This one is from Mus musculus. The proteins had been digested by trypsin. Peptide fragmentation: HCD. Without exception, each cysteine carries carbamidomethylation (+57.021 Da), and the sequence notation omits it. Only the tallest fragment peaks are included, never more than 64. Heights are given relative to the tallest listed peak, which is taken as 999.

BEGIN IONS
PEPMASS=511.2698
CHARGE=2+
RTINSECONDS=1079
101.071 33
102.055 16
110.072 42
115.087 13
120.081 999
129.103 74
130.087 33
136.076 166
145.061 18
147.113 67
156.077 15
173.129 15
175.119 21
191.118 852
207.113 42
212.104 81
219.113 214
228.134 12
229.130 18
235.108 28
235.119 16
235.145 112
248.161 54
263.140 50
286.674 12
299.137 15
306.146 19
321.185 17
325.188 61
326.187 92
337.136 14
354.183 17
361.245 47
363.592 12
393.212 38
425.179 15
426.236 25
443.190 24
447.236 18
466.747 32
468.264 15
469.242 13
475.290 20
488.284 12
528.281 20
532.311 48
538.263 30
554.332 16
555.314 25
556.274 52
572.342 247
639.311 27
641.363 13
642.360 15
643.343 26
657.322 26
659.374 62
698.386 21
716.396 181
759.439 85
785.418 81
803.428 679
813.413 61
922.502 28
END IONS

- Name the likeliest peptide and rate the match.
  AFSGSPNLTK
Posterior probability: 99%

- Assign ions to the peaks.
  120.081,imm F
129.103,y1-18
130.087,y1-17
145.061,internal SG
147.113,y1
191.118,a2
207.113,internal FS-28
212.104,internal PN
219.113,b2
228.134,internal NL
235.108,internal FS
248.161,y2
286.674,y5^2+
299.137,internal SPN
306.146,b3
321.185,y6-18^2+
325.188,internal PNL
361.245,y3
393.212,y8-18^2+
426.236,internal PNLT
466.747,y9-18^2+
475.290,y4
554.332,y5-18
555.314,y5-17
572.342,y5
641.363,y6-18
659.374,y6
698.386,y7-18
716.396,y7
785.418,y8-18
803.428,y8